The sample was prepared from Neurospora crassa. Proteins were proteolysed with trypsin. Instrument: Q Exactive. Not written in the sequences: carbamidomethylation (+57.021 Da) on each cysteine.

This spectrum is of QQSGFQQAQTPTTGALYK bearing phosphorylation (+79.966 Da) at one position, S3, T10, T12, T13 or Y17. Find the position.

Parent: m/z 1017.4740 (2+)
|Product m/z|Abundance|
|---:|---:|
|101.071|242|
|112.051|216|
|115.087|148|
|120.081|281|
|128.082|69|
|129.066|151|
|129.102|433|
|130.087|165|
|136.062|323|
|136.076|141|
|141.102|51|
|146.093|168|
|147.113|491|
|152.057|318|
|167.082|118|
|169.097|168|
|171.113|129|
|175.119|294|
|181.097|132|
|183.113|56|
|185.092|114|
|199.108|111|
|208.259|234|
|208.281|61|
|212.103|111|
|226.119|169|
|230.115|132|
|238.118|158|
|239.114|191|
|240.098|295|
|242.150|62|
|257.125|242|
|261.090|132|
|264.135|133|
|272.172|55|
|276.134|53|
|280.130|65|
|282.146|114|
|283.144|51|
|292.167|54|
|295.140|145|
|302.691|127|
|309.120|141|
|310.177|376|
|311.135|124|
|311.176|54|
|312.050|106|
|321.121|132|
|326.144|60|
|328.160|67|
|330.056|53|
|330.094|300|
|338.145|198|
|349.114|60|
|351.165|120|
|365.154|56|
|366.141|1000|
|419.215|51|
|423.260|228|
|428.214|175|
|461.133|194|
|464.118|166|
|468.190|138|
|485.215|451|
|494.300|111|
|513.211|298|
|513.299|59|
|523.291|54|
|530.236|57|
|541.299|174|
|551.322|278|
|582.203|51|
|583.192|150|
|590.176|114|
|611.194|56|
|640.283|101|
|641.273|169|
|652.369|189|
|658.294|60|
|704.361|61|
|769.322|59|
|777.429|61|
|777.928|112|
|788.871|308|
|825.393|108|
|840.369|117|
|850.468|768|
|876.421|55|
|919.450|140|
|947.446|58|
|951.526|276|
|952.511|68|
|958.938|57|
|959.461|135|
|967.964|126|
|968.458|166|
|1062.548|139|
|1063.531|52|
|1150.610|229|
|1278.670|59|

Placement on S3 fits y9+ at 951.526, y11+ at 1150.610 and y12+ at 1278.670; placement on T10 does not. For y8+ at 850.468, y9+ at 951.526 and y11+ at 1150.610, S3 gives a match and placement on T12 gives none. Checked against y8+ at 850.468, y9+ at 951.526 and y11+ at 1150.610: S3 fits, no fit for T13. Result: site S3, QQS[+79.9663]GFQQAQTPTTGALYK.

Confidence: 0.99
Assignments: {"850.468": "y8+", "147.113": "y1+", "129.102": "y1-H2O+", "310.177": "y2+", "240.098": "b2-NH3+", "120.081": "imm F", "551.322": "y5+", "951.526": "y9+", "257.125": "b2+", "101.071": "a1+", "1150.610": "y11+", "423.260": "y3+", "239.114": "b2-H2O+", "652.369": "y6+", "428.214": "internal QTPT", "541.299": "internal PTTGAL", "464.118": "b4-NH3+", "130.087": "y1-NH3+", "136.076": "imm Y", "1062.548": "y10-NH3+", "230.115": "internal TGA", "212.103": "internal TGA-H2O", "494.300": "y4+", "328.160": "internal QQA", "242.150": "internal GAL", "326.144": "b3-H3PO4+", "658.294": "b6-H3PO4+", "1278.670": "y12+", "530.236": "b5-H3PO4+", "611.194": "b5-NH3+", "292.167": "y2-H2O+"}